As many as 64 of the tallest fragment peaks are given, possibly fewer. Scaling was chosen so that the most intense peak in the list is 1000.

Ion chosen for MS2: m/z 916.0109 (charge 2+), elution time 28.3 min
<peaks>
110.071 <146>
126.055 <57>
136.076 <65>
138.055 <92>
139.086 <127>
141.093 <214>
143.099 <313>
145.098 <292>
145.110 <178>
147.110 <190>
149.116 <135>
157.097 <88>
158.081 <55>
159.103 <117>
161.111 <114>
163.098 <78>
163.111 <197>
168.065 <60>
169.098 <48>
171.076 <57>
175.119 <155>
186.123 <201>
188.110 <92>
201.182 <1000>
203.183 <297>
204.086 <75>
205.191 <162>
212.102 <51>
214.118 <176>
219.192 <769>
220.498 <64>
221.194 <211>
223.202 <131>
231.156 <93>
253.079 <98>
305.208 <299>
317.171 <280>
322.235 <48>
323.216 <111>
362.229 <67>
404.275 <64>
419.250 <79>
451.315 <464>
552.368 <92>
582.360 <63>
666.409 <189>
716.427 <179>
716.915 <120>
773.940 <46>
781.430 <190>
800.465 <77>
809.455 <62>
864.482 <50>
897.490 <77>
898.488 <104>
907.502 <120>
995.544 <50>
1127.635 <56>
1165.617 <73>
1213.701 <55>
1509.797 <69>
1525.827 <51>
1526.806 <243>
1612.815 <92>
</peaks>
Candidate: NVADAFK(+304.21)DNTK(+304.21)
Chance of being right: 99%
Other contenders: n/a
Formula: C66[13C]14H131N21[15N]2O25; Matched intensity: 19%
Ion assignments:
451.315: y1
552.368: y2
666.409: y3
781.430: y4
716.427: y7++
773.940: y8++
809.455: y9++
214.118: b2
1165.617: b8
186.123: a2
907.502: precursor-NH3++

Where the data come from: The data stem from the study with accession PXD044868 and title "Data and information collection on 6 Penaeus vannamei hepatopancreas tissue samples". Organism of origin: Penaeus vannamei. Recorded for this sample: material: hepatopancreas; treatment: white spot syndrome virus infection; time: 12 h post infection. Peptides were produced with trypsin as the protease. The measurements were made on Q Exactive HF.